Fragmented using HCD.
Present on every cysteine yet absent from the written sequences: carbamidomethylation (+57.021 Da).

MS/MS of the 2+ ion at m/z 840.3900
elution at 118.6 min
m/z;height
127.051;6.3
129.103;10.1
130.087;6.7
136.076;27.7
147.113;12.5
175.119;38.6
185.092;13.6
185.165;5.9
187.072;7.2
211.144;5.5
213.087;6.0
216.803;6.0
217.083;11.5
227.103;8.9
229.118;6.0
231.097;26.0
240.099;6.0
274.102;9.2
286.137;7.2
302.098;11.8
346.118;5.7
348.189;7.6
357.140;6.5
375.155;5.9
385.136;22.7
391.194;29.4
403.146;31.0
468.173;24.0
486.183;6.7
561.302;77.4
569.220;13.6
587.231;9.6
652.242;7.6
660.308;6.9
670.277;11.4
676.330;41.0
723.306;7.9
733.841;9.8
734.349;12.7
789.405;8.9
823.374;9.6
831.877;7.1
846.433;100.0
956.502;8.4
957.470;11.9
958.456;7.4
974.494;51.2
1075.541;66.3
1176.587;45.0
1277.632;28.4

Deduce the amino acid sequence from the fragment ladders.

Precursor: m/z 840.3900; charge: 2+; neutral mass: 1678.765 Da.

y ladder, starting at 19.018 for water plus a proton, read from the C-terminus:
y1 175.119: +156.101 = R
y3 391.194: +216.075 = a gap that fits D + T, or E + S (order open)
y5 561.302: +170.108 = a gap that fits A + V, or G + L/I (order open)
y6 676.330: +115.028 = D
y7 789.405: +113.075 = L/I
y8 846.433: +57.028 = G
y9 974.494: +128.061 = Q
y10 1075.541: +101.047 = T
y11 1176.587: +101.046 = T
y12 1277.632: +101.045 = T
Whole peptide (MH+) minus the last y ion: 402.14 = residues left unassigned

b ions in order from the N-terminus, measured from a proton (1.007):
b2 217.083: +216.076 = a gap that fits D + T, or E + S (order open)
b3 274.102: +57.019 = G
b4 403.146: +129.044 = E

Reading, N- to C-terminus: <216.076>GETTTQGLD<170.108><216.075>R (unresolved stretches are given as masses). Any L could be I.

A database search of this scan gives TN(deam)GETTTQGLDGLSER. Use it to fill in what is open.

TN(deam) weighs 216.075, for the gap of 216.076.
GL weighs 170.106, for the gap of 170.108.
SE weighs 216.075, for the gap of 216.075.
Total: 1678.765 Da calculated, 1678.765 Da from the precursor.

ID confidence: 99%
Ions assigned:
y1	175.119
internal GE	187.072
internal ET-H2O	213.087
b2	217.083
internal LD	229.118
internal ET	231.097
b3	274.102
internal N(deam)GE	302.098
a4	375.155
b4-H2O	385.136
y3	391.194
b4	403.146
b5-H2O	486.183
y5	561.302
b6-H2O	587.231
y6	676.330
y7	789.405
p-NH3^2	831.877
y8	846.433
y9-NH3	957.470
y9	974.494
y10	1075.541
y11	1176.587
y12	1277.632